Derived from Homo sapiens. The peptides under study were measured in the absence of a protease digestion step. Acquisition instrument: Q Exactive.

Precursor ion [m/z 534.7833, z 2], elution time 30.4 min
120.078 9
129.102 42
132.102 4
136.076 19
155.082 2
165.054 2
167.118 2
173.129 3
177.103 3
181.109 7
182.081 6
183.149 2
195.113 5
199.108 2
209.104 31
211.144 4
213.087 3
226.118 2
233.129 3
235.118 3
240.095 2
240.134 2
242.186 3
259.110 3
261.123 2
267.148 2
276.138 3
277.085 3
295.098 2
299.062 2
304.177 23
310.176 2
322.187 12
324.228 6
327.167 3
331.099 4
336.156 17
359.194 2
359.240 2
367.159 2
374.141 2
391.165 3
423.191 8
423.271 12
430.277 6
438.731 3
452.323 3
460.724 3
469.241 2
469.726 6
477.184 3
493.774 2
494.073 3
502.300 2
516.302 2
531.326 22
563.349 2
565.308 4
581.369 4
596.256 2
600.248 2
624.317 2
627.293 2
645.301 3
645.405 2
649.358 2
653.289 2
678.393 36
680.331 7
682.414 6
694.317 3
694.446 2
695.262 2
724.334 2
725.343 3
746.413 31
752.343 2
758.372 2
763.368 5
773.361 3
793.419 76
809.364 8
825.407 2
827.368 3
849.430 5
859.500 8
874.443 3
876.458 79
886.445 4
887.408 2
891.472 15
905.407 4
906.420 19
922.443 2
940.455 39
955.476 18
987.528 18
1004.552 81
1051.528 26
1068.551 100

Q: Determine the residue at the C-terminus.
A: Leucine or isoleucine, symbol L/I.

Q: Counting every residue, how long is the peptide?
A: Its length is 9 residues.

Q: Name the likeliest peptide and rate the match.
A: KM(+15.99)DFTAARL
Confidence: high, 99%

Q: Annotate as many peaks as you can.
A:
y1: 132.10
y3: 359.24
y4: 430.28
y5: 531.33
y6: 678.39
y7: 793.42
y8: 940.46
b2: 276.14
b3: 391.17
y8-64: 876.46
y8-18: 922.44
b2-17: 259.11
b3-64: 327.17
b3-17: 374.14
p: 1068.55